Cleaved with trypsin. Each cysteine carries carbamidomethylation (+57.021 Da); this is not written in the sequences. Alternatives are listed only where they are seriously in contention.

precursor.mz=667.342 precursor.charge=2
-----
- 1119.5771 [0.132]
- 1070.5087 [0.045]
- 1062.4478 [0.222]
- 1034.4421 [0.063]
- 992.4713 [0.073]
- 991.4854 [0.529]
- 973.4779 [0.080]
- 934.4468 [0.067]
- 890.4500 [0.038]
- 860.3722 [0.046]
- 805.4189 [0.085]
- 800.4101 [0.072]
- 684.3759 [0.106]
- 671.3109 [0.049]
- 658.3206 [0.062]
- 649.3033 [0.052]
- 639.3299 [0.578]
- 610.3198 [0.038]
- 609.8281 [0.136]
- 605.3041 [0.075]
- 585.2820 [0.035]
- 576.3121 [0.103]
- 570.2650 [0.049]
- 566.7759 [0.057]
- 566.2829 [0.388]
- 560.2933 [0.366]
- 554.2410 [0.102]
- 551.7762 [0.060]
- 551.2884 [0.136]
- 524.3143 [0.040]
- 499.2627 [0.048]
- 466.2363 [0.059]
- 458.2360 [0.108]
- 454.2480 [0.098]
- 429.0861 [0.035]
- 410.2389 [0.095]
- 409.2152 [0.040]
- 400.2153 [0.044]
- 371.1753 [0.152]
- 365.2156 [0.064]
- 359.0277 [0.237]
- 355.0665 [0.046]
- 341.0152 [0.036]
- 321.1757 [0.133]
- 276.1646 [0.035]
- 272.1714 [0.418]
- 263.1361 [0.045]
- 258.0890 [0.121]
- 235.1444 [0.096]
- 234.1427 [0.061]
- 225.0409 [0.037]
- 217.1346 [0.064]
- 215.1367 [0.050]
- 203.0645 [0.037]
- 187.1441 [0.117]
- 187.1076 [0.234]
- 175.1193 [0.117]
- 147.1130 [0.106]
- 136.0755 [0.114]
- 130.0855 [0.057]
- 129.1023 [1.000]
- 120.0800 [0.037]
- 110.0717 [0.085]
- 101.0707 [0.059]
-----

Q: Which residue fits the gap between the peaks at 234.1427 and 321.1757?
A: The gap amounts to 87.0330; the matching residue is serine (S) at residue mass 87.0320.

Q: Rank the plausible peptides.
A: DVKGESLFHSSK
Match confidence: confident

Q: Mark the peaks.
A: 147.1130 y1, 234.1427 y2, 321.1757 y3, 458.2360 y4, 605.3041 y5, 805.4189 y7, 991.4854 y9, 1119.5771 y10, 560.2933 y10^2, 609.8281 y11^2, 400.2153 b4, 129.1023 y1-H2O, 130.0855 y1-NH3, 973.4779 y9-H2O, 551.2884 y10-H2O^2, 551.7762 y10-NH3^2, 585.2820 b11-H2O^2, 187.1076 a2, 110.0717 immonium H, 120.0800 immonium F

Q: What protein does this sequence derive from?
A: Epithelial cell adhesion molecule (Epcam, Q99JW5), residues 219 to 230 (not unique: other genes encoding it, 1).